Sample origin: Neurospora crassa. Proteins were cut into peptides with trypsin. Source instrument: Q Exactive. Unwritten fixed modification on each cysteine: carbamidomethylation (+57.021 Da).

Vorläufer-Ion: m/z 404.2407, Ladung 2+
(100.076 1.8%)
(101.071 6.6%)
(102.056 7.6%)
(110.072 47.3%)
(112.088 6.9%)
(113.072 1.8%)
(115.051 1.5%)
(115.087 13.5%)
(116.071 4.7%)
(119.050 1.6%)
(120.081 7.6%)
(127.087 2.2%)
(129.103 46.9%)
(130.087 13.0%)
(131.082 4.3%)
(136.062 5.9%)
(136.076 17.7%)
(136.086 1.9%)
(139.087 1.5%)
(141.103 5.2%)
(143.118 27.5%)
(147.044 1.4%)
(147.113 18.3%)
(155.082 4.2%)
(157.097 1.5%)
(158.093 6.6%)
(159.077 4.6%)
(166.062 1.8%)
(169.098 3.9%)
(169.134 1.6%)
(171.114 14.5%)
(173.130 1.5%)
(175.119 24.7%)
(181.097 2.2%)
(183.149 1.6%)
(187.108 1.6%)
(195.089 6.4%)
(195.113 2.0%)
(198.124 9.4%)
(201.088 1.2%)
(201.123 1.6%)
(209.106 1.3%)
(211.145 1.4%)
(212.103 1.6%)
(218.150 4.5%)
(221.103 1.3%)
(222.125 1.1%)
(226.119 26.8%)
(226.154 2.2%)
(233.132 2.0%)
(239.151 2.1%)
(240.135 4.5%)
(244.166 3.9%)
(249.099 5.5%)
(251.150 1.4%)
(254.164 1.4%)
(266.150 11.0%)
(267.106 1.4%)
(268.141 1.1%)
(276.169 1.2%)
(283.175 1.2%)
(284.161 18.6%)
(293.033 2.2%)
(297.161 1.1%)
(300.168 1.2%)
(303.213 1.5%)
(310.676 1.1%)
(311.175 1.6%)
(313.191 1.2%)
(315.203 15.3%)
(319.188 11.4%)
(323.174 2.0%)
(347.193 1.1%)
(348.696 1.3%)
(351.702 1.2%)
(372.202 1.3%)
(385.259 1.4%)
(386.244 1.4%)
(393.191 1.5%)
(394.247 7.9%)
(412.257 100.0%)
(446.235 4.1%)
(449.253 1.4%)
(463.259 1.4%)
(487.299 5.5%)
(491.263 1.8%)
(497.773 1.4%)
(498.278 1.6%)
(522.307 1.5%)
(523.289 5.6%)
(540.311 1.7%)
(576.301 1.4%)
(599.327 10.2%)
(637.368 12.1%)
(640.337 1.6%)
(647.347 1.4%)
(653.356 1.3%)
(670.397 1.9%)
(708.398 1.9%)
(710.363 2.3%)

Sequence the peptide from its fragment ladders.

At charge 2+, a precursor m/z of 404.2407 gives a neutral mass of 806.467 Da.

The y ions, taken from the C-terminus, build up from water plus a proton (19.018):
y1 147.113: +128.095 = K
y2 218.150: +71.037 = A
y3 315.203: +97.053 = P
y4 412.257: +97.054 = P
y5 540.311: +128.054 = Q
y6 637.368: +97.057 = P
y7 708.398: +71.030 = A
What remains between the final y ion and the whole peptide (MH+)? 99.08 = V

It matches VAPQPPAK, which is 806.465 Da by calculation.

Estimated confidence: 99%
Fragment assignments: 101.071 [Q immonium], 129.103 [y1-H2O], 130.087 [y1-NH3], 143.118 [a2], 147.113 [y1], 171.114 [b2], 201.123 [y2-NH3], 218.150 [y2], 266.150 [PPA internal], 310.676 [y6-NH3++], 315.203 [y3], 319.188 [y6++], 323.174 [PQP internal], 394.247 [y4-H2O], 412.257 [y4], 491.263 [PQPPA internal], 523.289 [y5-NH3], 540.311 [y5], 637.368 [y6], 708.398 [y7]